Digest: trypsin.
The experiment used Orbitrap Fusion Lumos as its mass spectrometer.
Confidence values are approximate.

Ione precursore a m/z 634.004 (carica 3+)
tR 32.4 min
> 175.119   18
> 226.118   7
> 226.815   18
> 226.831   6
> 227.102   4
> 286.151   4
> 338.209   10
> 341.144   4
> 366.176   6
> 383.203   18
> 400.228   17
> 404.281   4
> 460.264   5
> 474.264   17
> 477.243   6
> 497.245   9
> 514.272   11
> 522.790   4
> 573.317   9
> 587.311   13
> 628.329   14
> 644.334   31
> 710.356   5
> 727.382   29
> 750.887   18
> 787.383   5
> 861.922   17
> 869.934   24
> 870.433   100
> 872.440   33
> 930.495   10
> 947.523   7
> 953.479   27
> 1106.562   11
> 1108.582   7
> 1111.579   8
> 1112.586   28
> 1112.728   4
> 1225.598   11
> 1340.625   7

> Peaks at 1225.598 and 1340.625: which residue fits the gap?
The match is aspartate (D): gap 115.027, residue mass 115.027.

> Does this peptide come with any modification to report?
Yes, report a TMTpro tag on the N-terminus.

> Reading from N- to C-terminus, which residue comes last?
Arginine [R].

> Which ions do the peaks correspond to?
175.119 y1; 400.228 y3; 514.272 y4; 727.382 y6; 953.479 y8; 477.243 y8^2; 1225.598 y11; 1340.625 y12; 404.281 b1; 338.209 b3^2; 947.523 b6; 474.264 b6^2; 522.790 b7^2; 587.311 b8^2; 644.334 b9^2; 750.887 b11^2; 286.151 y2-17; 383.203 y3-17; 497.245 y4-17; 710.356 y6-17; 930.495 b6-17; 628.329 precursor-17^3; 226.118 int(PQ); 227.102 int(PE); 341.144 int(NPE)

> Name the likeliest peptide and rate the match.
(tmtpro)-VRDTGNPENVNPQR (0.99)

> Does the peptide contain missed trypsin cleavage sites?
1 in total, after R2.